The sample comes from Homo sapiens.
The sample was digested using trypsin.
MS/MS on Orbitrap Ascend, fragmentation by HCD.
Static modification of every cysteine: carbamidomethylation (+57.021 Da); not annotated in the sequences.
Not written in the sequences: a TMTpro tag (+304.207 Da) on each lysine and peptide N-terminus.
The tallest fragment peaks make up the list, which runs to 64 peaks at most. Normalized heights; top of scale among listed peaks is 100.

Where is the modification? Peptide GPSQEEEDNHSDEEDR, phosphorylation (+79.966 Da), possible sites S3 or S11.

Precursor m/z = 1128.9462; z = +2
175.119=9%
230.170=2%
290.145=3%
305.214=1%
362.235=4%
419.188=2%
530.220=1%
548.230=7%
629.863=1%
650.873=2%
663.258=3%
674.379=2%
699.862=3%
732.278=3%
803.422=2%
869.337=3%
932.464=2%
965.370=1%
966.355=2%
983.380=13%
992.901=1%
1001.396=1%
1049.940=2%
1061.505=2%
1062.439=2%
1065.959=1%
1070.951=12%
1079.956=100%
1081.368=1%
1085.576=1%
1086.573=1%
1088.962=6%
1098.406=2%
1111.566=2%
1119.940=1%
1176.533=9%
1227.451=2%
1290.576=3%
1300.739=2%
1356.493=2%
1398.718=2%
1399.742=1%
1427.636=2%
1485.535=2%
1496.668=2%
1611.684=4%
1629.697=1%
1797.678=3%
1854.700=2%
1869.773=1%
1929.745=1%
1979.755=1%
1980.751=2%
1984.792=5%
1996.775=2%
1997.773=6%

The signal assigned to b5 at 803.422, b8 at 1176.533 and b9 at 1290.576 is compatible with S11 and not with S3. S11 bears the modification, and the peptide is GPSQEEEDNHS[Phospho]DEEDR.

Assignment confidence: 99%
Marked peaks:
m/z 175.119: y1 +R
m/z 290.145: y2 +D
m/z 419.188: y3 +E
m/z 548.230: y4 +E
m/z 663.258: y5 +D
m/z 362.235: b1 +G
m/z 674.379: b4 +PSQ
m/z 803.422: b5 +E
m/z 932.464: b6 +E
m/z 1061.505: b7 +E
m/z 1176.533: b8 +D
m/z 1290.576: b9 +N
m/z 1427.636: b10 +H
m/z 530.220: y4-18
m/z 732.278: y6-98
m/z 869.337: y7-98
m/z 983.380: y8-98
m/z 1098.406: y9-98
m/z 1227.451: y10-98
m/z 1356.493: y11-98
m/z 1485.535: y12-98
m/z 1797.678: y15-98
m/z 1496.668: b11-98
m/z 1611.684: b12-98
m/z 1869.773: b14-98
m/z 1984.792: b15-98
m/z 992.901: b15-98^2
m/z 1079.956: precursor-98^2
m/z 1119.940: precursor-18^2
m/z 305.214: whole tag